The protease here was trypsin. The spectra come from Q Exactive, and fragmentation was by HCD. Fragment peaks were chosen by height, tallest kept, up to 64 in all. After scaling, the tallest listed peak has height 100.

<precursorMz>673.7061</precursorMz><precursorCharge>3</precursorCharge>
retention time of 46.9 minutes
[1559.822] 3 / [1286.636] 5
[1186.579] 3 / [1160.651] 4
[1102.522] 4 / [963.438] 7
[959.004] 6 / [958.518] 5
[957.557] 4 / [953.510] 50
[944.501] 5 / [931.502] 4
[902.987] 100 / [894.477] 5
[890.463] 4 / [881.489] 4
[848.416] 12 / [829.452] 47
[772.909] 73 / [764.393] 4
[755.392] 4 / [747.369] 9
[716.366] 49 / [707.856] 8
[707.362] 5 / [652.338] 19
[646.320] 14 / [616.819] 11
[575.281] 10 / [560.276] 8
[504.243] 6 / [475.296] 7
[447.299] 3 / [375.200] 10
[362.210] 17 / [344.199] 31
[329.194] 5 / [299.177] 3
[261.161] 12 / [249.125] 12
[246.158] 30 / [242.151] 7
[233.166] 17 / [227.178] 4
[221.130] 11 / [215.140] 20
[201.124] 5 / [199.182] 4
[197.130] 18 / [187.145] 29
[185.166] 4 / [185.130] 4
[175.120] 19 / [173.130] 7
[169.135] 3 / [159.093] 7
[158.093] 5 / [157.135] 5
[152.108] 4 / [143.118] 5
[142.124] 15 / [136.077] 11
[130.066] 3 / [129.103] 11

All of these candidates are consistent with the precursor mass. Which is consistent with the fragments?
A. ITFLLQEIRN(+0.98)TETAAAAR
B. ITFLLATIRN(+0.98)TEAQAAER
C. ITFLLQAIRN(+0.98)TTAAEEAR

C; ITFLLQAIRN(+0.98)TTAAEEAR. Matched ions (b and y): 11 for A, 10 for B and 20 for C.

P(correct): 99%
Labelled peaks:
157.135,int. AI-CO
158.093,y1-NH3
175.120,y1
185.130,int. AI
187.145,a2
197.130,b2-H2O
199.182,int. LL-CO
215.140,b2
221.130,int. TF-CO
227.178,int. LL
233.166,int. FL-CO
242.151,int. LQ
246.158,y2
249.125,int. TF
261.161,int. FL
344.199,b3-H2O
362.210,b3
375.200,y3
447.299,a4
475.296,b4
504.243,y4
560.276,y10 2+
575.281,y5
616.819,y11 2+
646.320,y6
652.338,y12 2+
707.362,y13-H2O 2+
707.856,y13-NH3 2+
716.366,y13 2+
747.369,y7
764.393,y14-NH3 2+
772.909,y14 2+
829.452,y15 2+
848.416,y8
894.477,y16-NH3 2+
902.987,y16 2+
944.501,y17-H2O 2+
953.510,y17 2+
963.438,y9
1102.522,y10-NH3
1286.636,y12-NH3